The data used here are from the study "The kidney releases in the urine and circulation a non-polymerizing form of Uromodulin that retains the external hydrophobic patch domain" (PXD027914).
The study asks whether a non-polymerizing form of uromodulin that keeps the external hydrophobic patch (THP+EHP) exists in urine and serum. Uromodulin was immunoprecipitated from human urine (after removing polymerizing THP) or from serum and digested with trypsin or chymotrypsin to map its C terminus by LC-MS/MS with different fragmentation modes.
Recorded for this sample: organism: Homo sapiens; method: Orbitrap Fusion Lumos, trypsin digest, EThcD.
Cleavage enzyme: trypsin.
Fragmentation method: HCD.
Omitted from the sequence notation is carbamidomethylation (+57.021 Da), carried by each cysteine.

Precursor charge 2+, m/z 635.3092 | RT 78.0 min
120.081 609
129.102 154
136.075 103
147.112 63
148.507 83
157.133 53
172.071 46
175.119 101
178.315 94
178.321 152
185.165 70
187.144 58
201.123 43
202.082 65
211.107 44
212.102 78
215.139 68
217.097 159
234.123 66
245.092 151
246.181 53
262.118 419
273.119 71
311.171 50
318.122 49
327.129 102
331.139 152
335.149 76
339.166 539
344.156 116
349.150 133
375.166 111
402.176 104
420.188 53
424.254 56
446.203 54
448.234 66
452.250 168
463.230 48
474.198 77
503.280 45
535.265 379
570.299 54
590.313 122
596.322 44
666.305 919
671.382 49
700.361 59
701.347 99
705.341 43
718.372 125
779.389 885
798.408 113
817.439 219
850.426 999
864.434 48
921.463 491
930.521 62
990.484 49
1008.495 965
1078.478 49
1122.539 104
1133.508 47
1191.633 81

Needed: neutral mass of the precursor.
From (m/z − 1.00728) × 2 we get 1268.604 Da.

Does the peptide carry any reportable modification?
The answer is no.

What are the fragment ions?
120.081 → imm F
175.119 → y(1)
201.123 → internal-SL
202.082 → internal-NS
234.123 → a(2)
245.092 → b(2)-17
262.118 → b(2)
273.119 → internal-NSA
318.122 → y(2)-17
331.139 → b(3)-18
335.149 → y(2)
344.156 → internal-NSAA
349.150 → b(3)
402.176 → b(4)-18
420.188 → b(4)
448.234 → y(3)
474.198 → b(5)-17
535.265 → y(4)
666.305 → y(5)
779.389 → y(6)
850.426 → y(7)
921.463 → y(8)
990.484 → y(9)-18
1008.495 → y(9)
1078.478 → b(10)-17
1122.539 → y(10)

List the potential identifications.
FNSAAIMSLCR - 99%